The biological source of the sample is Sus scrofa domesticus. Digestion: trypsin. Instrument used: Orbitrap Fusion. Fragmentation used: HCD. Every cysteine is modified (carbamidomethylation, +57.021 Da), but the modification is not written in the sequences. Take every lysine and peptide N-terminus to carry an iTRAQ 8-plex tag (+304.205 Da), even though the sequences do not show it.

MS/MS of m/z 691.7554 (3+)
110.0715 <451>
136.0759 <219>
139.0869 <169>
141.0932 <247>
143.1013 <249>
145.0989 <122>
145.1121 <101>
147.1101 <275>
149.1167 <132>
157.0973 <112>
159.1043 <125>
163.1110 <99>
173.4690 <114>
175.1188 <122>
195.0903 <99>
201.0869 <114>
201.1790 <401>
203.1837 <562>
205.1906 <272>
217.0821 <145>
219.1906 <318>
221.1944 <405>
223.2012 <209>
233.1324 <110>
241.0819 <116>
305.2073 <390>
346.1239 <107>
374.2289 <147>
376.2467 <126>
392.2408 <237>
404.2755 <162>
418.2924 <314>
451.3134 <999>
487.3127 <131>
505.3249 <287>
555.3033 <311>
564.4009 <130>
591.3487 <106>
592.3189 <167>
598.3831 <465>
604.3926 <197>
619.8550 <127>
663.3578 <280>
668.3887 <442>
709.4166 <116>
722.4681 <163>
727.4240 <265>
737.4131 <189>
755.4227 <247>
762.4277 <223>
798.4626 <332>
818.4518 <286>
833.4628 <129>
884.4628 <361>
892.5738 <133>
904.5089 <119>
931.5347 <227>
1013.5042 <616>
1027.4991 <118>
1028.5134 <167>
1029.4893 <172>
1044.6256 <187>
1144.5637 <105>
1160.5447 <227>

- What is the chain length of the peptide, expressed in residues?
  Number of residues: 14.

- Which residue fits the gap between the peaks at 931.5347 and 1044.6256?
  The spacing of 113.0909 matches leucine or isoleucine (L/I), whose residue mass is 113.0841.

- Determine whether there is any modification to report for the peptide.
  The answer is no.

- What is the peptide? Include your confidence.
  ISPSELLHGIASLK
Match confidence: high

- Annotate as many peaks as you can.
  451.3134: y1 +K, 564.4009: y2 +L, 722.4681: y4 +AS, 892.5738: y6 +GI, 418.2924: b1 +I, 505.3249: b2 +S, 818.4518: b5 +PSE, 931.5347: b6 +L, 1044.6256: b7 +L, 591.3487: b8^2+ +H, 619.8550: b9^2+ +G, 755.4227: b12^2+ +IAS, 727.4240: y11-H2O^2+, 487.3127: b2-H2O, 110.0715: immonium H

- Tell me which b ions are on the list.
  b1, b2, b5, b6, b7, b8, b9 and b12.

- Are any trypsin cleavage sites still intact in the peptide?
  No.

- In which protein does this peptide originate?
  Leukocyte surface antigen CD47 (CD47, Q9GKE8), residues 86 to 99; number of other genes with the same peptide: 10.